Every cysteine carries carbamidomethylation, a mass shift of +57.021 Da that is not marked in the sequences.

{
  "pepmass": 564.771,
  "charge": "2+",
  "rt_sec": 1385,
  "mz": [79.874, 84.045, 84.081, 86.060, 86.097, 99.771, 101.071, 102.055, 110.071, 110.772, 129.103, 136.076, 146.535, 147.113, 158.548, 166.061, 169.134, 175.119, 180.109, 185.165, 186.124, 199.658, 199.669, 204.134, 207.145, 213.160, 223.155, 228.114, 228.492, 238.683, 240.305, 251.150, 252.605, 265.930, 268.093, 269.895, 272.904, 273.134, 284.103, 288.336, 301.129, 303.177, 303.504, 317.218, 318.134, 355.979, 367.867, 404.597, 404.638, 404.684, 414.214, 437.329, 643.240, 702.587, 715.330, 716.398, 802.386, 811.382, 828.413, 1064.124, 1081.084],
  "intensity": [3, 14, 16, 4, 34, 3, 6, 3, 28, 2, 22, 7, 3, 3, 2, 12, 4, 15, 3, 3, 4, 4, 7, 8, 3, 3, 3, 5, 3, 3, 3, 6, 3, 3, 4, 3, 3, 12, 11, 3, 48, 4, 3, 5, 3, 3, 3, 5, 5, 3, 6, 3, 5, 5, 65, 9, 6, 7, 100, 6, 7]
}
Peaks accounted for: 175.12 -> y1 +R | 303.18 -> y2 +Q | 715.33 -> y6 | 828.41 -> y7 +L | 301.13 -> b2 +YH | 414.21 -> b3 +L | 811.38 -> y7-17 | 404.68 -> b7-18^2+ | 273.13 -> a2 | 223.16 -> int(HL-28) | 251.15 -> int(HL) | 84.05 -> imm. Q-17 | 86.10 -> imm. L/I | 101.07 -> imm. Q | 110.07 -> imm. H | 136.08 -> imm. Y
Best hit: YHLGMSHQR
Est. probability: 95%
Lower-ranked matches: none found
PTMs: none
Backbone bonds with an ion: 4 of 8
From protein: 2-oxoglutarate dehydrogenase complex component E1 (A0A3Q0KF78)
Measured neutral mass: 1127.527 Da
Stretches of unproven order: Y1-H2, G4-H7

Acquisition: Biological source: Schistosoma mansoni. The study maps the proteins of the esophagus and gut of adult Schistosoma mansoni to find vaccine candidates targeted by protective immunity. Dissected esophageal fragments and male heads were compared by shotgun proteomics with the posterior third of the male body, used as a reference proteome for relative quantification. Sample conditions: material: esophageal fragment; time: adult, 45 days after mouse infection. Cleavage enzyme: trypsin.